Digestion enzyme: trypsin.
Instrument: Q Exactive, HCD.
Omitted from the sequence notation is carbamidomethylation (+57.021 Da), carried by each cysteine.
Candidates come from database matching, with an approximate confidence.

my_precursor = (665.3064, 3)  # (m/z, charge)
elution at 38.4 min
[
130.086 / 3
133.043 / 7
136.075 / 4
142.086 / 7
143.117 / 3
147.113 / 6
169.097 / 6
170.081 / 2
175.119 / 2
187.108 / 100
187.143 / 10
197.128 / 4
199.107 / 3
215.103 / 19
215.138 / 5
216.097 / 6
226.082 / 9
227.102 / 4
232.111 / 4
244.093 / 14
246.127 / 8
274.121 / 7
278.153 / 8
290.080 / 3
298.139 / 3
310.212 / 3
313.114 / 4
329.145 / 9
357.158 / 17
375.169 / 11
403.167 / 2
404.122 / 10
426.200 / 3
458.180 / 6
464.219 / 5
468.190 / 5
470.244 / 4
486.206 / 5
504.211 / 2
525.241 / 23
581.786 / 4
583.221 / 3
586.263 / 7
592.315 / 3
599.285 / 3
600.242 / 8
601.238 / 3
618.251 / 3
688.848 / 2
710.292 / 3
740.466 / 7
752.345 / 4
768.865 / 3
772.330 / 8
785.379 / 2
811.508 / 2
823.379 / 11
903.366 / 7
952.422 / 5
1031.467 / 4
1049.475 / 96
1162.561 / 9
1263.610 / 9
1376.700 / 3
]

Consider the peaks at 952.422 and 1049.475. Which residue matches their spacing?
Observed difference: 97.053. Matching residue: proline (P). Residue mass: 97.053.

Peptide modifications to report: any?
Nope.

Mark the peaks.
147.113 y1 +K; 278.153 y2 +M; 464.219 y4 +GE; 592.315 y5 +K; 752.345 y6 +C; 823.379 y7 +A; 952.422 y8 +E; 1049.475 y9 +P; 525.241 y9 2+; 1162.561 y10 +I; 581.786 y10 2+; 1263.610 y11 +T; 1376.700 y12 +L; 688.848 y12 2+; 768.865 y13 2+ +C; 215.103 b2 +DV; 329.145 b3 +N; 130.086 y1-NH3; 1031.467 y9-H2O; 187.108 a2; 187.143 int LT-CO; 197.128 int LT-H2O; 199.107 int PE-CO; 215.138 int LT; 216.097 int NE-CO; 226.082 int NE-H2O; 227.102 int PE; 244.093 int NE; 246.127 int CL-CO; 274.121 int CL; 290.080 int EC; 298.139 int PEA; 357.158 int CLT-H2O; 375.169 int CLT; 403.167 int ECL; 404.122 int NEC; 504.211 int ECLT; 586.263 int PEACK; 133.043 Imm-C(cam)

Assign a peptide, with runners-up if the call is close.
DVNECLTIPEACKGEMK (high, 99%)